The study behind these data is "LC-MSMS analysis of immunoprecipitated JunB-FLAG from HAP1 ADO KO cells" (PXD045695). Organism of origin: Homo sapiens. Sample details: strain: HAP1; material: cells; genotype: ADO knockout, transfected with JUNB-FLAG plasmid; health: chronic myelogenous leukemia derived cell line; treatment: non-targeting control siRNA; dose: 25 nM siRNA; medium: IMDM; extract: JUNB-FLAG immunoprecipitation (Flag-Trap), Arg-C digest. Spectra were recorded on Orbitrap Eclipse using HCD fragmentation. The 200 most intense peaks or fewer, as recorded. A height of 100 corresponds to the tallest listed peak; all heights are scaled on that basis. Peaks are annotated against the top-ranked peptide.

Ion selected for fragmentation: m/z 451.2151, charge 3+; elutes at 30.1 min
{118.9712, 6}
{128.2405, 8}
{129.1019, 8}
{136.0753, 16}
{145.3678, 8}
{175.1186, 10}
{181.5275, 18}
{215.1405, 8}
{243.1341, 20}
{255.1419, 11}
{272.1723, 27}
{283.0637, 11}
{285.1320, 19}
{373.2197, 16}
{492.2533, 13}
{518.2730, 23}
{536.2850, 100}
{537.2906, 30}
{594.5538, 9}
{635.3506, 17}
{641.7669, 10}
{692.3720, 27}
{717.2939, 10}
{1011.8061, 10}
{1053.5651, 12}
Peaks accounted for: 136.0753 [immonium Y] | 175.1186 [y1] | 215.1405 [a2] | 243.1341 [b2] | 255.1419 [y2-17] | 272.1723 [y2] | 373.2197 [y3] | 518.2730 [y4-18] | 536.2850 [y4] | 537.2906 [y4 isotope] | 635.3506 [y5] | 692.3720 [y6] | 717.2939 [b7]
Sequence: LEGEAC(+57.02)GVYTPR
Estimated confidence: 0.99
Error: -0.2 ppm
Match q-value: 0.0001
Source protein: Insulin-like growth factor-binding protein 2 (IGFBP2, P18065)
Position in protein: 93-104
Measured neutral mass: 1350.623 Da
Residues whose order the peaks leave open: L1-E2, G3-C6